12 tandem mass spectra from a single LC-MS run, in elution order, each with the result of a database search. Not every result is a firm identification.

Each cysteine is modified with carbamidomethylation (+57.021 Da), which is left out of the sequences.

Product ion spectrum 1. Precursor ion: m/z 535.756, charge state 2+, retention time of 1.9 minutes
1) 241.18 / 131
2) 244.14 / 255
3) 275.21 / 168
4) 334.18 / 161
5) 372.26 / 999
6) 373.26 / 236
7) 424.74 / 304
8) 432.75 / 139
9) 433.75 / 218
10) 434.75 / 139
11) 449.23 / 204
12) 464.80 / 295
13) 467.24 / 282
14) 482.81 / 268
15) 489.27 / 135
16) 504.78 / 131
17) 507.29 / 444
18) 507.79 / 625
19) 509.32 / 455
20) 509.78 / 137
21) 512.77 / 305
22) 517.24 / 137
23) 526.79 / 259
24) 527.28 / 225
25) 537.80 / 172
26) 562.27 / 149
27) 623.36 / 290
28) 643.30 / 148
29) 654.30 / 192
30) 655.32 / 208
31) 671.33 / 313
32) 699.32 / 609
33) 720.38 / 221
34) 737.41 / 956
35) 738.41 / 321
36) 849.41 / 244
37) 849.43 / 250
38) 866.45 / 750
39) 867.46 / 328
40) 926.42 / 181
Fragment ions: 275.21 = y2, 372.26 = y3, 509.32 = y4, 623.36 = y5, 737.41 = y6, 866.45 = y7, 433.75 = y7++, 507.29 = y8++, 334.18 = b3, 562.27 = b5, 699.32 = b6, 720.38 = y6-NH3, 849.43 = y7-NH3, 526.79 = parent-H2O++, 373.26 = y3 isotope, 738.41 = y6 isotope, 867.46 = y7 isotope
Rank 1: GFENNHPQK
Certainty: firm

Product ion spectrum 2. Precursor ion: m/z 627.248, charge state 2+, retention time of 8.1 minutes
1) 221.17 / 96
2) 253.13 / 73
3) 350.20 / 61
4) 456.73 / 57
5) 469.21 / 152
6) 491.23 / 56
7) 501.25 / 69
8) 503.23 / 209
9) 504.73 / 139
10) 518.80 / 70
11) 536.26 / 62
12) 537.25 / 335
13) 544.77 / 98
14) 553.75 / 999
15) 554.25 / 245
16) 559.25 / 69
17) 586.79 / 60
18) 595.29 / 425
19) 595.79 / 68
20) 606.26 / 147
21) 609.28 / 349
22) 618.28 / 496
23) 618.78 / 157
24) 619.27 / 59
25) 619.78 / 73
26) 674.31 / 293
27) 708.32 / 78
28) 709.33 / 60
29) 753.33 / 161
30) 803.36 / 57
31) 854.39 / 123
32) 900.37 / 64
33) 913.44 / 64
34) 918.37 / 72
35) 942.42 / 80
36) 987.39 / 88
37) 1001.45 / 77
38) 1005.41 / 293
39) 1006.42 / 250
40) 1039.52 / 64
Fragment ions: 253.13 = y2, 537.25 = y4, 674.31 = y5, 803.36 = y6, 918.37 = y7, 1005.41 = y8, 503.23 = y8++, 553.75 = y9++, 854.39 = b7, 1001.45 = b8, 501.25 = b8++, 900.37 = y7-H2O, 987.39 = y8-H2O, 221.17 = a2, 544.77 = b9++ or y9-H2O++, 618.28 = parent-H2O++
Rank 1: FTSDEHHFSM[Oxidation]
Certainty: firm

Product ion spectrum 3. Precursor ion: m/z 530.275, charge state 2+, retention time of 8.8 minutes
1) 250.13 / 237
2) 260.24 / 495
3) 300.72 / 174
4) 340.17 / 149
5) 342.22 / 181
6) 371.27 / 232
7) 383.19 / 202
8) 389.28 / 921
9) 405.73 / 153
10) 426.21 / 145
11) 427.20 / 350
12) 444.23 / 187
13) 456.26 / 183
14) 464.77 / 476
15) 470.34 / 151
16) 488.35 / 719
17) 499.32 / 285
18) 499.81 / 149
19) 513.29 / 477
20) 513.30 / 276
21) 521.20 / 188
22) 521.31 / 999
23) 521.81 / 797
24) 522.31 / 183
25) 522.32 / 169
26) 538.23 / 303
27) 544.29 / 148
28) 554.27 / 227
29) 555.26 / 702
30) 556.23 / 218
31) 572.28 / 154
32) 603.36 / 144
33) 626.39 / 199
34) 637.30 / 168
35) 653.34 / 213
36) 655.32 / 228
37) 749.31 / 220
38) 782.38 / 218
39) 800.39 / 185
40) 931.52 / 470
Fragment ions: 260.24 = y2, 389.28 = y3, 488.35 = y4, 931.52 = y8, 444.23 = b4, 572.28 = b5, 800.39 = b7, 464.77 = b8++, 371.27 = y3-H2O, 470.34 = y4-H2O, 426.21 = b4-H2O, 427.20 = b4-NH3, 554.27 = b5-H2O, 555.26 = b5-NH3, 653.34 = b6-H2O, 782.38 = b7-H2O, 544.29 = a5, 521.31 = parent-H2O++, 556.23 = b5-NH3 isotope
Rank 1: QSNNQVEKL
Certainty: firm

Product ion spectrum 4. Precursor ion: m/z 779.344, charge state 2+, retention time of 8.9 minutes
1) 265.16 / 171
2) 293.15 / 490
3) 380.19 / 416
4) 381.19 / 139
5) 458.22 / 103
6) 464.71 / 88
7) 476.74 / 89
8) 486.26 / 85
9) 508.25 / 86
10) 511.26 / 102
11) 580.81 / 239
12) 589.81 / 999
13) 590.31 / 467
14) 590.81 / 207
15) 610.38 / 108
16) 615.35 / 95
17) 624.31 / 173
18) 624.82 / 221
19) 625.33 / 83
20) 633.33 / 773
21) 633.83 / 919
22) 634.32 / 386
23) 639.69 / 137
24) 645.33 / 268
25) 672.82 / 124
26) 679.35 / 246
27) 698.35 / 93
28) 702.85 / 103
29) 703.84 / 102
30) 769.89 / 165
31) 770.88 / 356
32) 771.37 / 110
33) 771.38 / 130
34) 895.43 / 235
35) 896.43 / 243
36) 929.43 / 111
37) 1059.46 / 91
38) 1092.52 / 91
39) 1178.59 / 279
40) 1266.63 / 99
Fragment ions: 679.35 = y6, 895.43 = y8, 1178.59 = y11, 589.81 = y11++, 633.33 = y12++, 293.15 = b2, 380.19 = b3, 580.81 = y11-H2O++, 624.31 = y12-H2O++, 645.33 = b6-H2O, 265.16 = a2, 381.19 = b3 isotope
Rank 1: YESPSVDTGAQM[Oxidation]EK
Certainty: tentative

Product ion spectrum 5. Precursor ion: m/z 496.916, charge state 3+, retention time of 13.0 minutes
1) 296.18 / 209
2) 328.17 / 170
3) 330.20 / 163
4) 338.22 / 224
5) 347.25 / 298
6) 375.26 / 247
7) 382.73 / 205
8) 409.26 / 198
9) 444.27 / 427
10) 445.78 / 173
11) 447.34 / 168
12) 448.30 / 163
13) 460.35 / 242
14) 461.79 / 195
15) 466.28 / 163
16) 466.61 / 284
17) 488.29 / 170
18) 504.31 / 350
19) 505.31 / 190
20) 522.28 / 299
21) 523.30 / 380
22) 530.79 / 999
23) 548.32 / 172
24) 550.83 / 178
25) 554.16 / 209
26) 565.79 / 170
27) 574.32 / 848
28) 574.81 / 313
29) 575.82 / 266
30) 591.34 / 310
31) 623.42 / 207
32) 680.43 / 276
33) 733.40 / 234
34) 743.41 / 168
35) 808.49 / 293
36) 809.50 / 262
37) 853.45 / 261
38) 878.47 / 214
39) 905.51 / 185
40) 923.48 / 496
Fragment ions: 375.26 = y3, 504.31 = y4, 591.34 = y5, 296.18 = y5++, 923.48 = y8, 530.79 = y9++, 574.32 = y10++, 680.43 = y12++, 548.32 = b5-H2O, 733.40 = b7-H2O
Rank 1: EVISHANFSEDLK
Certainty: firm

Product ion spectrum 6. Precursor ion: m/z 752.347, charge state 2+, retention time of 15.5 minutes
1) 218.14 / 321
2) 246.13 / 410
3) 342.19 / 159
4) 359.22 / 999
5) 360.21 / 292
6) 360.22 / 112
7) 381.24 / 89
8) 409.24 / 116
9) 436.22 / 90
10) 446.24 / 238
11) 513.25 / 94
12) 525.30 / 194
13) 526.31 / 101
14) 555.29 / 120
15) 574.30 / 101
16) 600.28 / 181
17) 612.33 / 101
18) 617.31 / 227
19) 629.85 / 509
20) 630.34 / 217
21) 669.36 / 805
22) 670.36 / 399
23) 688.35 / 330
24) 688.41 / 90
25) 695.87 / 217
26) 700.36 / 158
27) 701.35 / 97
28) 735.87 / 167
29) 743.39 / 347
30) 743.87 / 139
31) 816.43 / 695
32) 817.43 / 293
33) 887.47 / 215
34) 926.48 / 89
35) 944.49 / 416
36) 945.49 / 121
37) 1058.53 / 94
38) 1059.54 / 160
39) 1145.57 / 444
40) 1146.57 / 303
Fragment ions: 381.24 = y3, 525.30 = y5, 612.33 = y6, 669.36 = y7, 816.43 = y8, 887.47 = y9, 944.49 = y10, 1058.53 = y11, 1145.57 = y12, 629.85 = y13++, 246.13 = b2, 359.22 = b3, 446.24 = b4, 617.31 = b6, 688.35 = b7, 926.48 = y10-H2O, 342.19 = b3-NH3, 600.28 = b6-NH3, 218.14 = a2, 743.39 = parent-H2O++, 360.21 = b3 isotope, 670.36 = y7 isotope, 945.49 = y10 isotope, 1146.57 = y12 isotope
Rank 1: NMISNGAFGSGSFSK
Certainty: firm

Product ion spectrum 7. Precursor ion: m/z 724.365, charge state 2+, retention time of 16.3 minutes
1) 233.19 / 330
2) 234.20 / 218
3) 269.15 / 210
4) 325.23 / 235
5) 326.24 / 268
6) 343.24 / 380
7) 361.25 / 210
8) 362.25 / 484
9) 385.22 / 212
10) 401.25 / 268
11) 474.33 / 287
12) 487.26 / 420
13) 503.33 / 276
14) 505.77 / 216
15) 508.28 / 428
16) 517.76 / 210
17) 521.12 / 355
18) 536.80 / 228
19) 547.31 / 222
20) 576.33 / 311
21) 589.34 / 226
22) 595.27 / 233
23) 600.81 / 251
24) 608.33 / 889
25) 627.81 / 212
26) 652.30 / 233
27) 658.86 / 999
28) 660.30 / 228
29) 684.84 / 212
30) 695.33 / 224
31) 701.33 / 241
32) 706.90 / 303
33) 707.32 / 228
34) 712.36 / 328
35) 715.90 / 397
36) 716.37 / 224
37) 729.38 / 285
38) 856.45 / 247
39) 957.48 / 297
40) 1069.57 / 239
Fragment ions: 233.19 = y2, 361.25 = y3, 474.33 = y4, 487.26 = b5, 729.38 = b7, 608.33 = b12++, 658.86 = b13++, 712.36 = b7-NH3, 856.45 = b9-NH3, 957.48 = b10-NH3, 1069.57 = b11-H2O, 701.33 = y7-H2O or a7
Rank 1: DGKGEEIGSTIQTL
Certainty: good

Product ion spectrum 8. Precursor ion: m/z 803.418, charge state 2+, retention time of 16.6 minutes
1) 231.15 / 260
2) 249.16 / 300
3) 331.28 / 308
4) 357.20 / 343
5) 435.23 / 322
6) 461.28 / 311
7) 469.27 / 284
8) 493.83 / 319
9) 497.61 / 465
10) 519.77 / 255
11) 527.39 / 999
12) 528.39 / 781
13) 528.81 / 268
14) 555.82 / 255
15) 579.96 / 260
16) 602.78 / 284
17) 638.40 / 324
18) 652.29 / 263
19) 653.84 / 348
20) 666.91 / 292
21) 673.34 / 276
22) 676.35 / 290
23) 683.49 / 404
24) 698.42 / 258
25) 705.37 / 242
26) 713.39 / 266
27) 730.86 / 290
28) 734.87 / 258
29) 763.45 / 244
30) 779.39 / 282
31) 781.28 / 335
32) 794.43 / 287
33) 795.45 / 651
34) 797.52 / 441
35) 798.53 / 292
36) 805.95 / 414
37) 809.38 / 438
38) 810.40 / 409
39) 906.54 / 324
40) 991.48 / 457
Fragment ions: 331.28 = y3, 527.39 = y5, 683.49 = y7, 797.52 = y8, 435.23 = b4, 809.38 = b7, 249.16 = a2, 794.43 = parent-H2O++, 798.53 = y8 isotope
Rank 1: FEGTNM[Oxidation]INGVPVAIK
Certainty: fair

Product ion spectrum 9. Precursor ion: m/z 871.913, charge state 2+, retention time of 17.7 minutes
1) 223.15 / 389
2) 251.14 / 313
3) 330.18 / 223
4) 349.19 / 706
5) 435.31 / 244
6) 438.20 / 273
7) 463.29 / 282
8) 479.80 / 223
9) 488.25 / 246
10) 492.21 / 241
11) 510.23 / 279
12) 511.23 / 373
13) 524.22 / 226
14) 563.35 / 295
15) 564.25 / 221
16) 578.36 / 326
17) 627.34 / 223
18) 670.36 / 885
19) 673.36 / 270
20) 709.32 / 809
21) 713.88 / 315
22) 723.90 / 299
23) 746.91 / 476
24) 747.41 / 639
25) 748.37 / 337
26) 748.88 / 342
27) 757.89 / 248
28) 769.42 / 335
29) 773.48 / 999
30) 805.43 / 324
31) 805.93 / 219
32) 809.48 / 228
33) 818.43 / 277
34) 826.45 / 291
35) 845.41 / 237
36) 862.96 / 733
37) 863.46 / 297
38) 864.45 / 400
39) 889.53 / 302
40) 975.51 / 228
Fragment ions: 563.35 = y5, 773.48 = y7, 746.91 = y14++, 251.14 = b2, 510.23 = b5, 709.32 = b7, 435.31 = y8-H2O++, 492.21 = b5-H2O, 223.15 = a2, 862.96 = parent-H2O++
Rank 1: SYSGDAQFNPLTDSIK
Certainty: fair

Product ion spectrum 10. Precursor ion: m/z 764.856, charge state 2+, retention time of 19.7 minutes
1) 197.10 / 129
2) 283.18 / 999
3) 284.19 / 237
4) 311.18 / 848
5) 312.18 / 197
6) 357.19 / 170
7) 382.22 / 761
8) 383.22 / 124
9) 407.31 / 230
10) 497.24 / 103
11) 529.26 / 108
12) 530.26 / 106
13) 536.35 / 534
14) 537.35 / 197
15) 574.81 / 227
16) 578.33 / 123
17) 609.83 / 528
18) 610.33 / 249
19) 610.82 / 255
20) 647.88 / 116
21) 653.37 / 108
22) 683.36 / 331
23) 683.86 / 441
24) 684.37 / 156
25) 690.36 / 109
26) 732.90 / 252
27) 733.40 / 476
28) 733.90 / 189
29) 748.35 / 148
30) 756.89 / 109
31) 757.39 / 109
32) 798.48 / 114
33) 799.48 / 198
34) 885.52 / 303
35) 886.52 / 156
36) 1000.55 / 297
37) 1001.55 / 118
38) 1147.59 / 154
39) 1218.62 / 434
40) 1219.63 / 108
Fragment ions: 407.31 = y3, 536.35 = y4, 798.48 = y6, 885.52 = y7, 1000.55 = y8, 1147.59 = y9, 1218.62 = y10, 609.83 = y10++, 683.36 = y11++, 311.18 = b2, 382.22 = b3, 529.26 = b4, 283.18 = a2, 383.22 = b3 isotope, 537.35 = y4 isotope, 886.52 = y7 isotope, 1001.55 = y8 isotope, 1219.63 = y10 isotope
Rank 1: YFAM[Oxidation]DSYVEFIK
Certainty: firm

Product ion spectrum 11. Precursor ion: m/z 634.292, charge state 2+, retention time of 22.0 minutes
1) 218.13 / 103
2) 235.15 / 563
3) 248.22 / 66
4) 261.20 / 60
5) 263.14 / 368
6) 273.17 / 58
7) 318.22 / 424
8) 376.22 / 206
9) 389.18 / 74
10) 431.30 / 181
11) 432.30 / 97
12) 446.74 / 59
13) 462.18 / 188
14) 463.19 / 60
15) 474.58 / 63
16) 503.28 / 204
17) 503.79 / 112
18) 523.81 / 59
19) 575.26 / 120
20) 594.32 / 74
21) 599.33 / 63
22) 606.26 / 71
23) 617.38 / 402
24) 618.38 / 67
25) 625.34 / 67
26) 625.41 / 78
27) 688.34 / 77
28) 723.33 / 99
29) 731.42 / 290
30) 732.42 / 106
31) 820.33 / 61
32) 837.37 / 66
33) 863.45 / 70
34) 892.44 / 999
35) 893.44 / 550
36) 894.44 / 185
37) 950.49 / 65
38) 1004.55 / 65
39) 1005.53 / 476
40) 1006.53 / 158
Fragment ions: 261.20 = y2, 318.22 = y3, 431.30 = y4, 617.38 = y5, 732.42 = y6, 892.44 = y7, 446.74 = y7++, 1005.53 = y8, 503.28 = y8++, 263.14 = b2, 376.22 = b3, 837.37 = b6, 950.49 = b7, 599.33 = y5-H2O, 820.33 = b6-NH3, 235.15 = a2, 625.41 = parent-H2O++, 618.38 = y5 isotope, 893.44 = y7 isotope, 1006.53 = y8 isotope
Rank 1: DFICN[Deamidated]WLGNK
Certainty: firm

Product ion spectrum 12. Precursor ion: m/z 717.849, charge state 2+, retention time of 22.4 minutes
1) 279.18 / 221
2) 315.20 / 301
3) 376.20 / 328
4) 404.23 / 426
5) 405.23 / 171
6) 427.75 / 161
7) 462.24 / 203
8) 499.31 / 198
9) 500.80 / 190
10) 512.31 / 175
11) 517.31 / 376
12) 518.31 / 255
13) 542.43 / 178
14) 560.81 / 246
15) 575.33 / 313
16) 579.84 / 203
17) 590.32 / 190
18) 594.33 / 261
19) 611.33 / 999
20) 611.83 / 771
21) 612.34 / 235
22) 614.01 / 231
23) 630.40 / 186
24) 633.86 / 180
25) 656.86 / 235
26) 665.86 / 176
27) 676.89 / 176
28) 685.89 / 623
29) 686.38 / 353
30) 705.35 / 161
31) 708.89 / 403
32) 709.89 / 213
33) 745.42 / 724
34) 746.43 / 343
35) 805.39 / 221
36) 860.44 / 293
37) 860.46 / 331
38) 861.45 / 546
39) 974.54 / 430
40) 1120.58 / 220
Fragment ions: 404.23 = y3, 517.31 = y4, 630.40 = y5, 745.42 = y6, 860.46 = y7, 1120.58 = y9, 560.81 = y9++, 611.33 = y10++, 315.20 = b3, 462.24 = b4, 575.33 = b5, 805.39 = b7, 499.31 = y4-H2O, 708.89 = parent-H2O++, 746.43 = y6 isotope
Rank 1: NVTM[Oxidation]IDDLIHFT
Certainty: firm

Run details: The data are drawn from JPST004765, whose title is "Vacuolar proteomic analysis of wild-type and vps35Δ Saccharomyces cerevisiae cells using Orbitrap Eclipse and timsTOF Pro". This one is from Saccharomyces cerevisiae. Vacuoles isolated from stationary-phase yeast cells; label-free LC-MS/MS acquired on Orbitrap Eclipse and timsTOF Pro for cross-validation. The digestion used trypsin. Low-resolution MS/MS; allow 0.5 m/z on fragment masses.